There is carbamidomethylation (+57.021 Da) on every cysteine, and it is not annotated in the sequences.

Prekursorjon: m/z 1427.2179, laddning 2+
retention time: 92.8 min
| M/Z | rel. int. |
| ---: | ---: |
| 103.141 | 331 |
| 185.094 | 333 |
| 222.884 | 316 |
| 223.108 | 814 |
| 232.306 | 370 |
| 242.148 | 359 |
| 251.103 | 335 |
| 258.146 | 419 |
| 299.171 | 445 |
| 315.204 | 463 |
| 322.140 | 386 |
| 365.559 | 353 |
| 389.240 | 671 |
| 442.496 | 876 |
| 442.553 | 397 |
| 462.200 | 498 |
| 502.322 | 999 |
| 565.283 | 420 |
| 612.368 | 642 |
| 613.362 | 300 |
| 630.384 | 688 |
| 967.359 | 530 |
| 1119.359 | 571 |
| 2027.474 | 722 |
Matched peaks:
m/z 389.240: y3
m/z 502.322: y4
m/z 630.384: y5
m/z 251.103: b2
m/z 322.140: b3
m/z 258.146: y2-H2O
m/z 612.368: y5-H2O
m/z 613.362: y5-NH3
m/z 462.200: b5-H2O
m/z 223.108: a2
m/z 242.148: internal-IQ
m/z 299.171: internal-GIQ
Proposed peptides:
1. SYATGIQAQGGTNINDAMLM[+15.9949]AVQLLEK (confidence 0.35)
2. SYATGIQAQGGTNINDAM[+15.9949]LMAVQLLEK (confidence 0.25)
The site of the modification is ambiguous.
Neutral mass: 2852.421 Da

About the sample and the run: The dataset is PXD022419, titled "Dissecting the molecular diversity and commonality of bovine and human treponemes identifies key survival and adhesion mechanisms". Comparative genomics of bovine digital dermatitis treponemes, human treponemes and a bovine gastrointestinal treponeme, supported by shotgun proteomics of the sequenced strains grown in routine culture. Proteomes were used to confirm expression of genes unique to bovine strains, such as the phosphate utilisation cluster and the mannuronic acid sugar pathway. Recorded for this sample: organism: Treponema sp. T19; material: cell pellet. Enzymatic digestion was performed using trypsin. The instrument was Q Exactive.